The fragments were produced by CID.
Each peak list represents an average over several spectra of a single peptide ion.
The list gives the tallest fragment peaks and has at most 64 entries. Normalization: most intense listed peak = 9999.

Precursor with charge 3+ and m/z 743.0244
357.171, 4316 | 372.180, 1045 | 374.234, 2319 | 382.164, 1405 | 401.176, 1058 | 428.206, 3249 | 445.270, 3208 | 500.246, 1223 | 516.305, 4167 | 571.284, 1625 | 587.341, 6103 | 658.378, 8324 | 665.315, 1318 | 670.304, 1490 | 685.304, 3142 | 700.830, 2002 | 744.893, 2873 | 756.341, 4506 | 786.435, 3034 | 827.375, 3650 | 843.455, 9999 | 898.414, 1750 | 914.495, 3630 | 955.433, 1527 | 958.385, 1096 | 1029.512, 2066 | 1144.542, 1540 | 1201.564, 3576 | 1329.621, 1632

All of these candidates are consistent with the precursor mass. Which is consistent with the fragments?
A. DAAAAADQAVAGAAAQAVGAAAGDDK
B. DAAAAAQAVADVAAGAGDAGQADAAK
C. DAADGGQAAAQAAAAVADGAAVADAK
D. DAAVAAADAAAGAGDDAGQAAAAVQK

(D)

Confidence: 99%
Ions assigned: 357.17 -> b4; 374.23 -> y3; 428.21 -> b5; 445.27 -> y4; 516.31 -> y5; 587.34 -> y6; 658.38 -> y7; 665.32 -> y15++; 685.30 -> b8; 700.83 -> y16++; 756.34 -> b9; 786.44 -> y8; 827.38 -> b10; 843.46 -> y9; 898.41 -> b11; 914.50 -> y10; 955.43 -> b12; 1029.51 -> y11; 1144.54 -> y12; 1201.56 -> y13; 1329.62 -> y15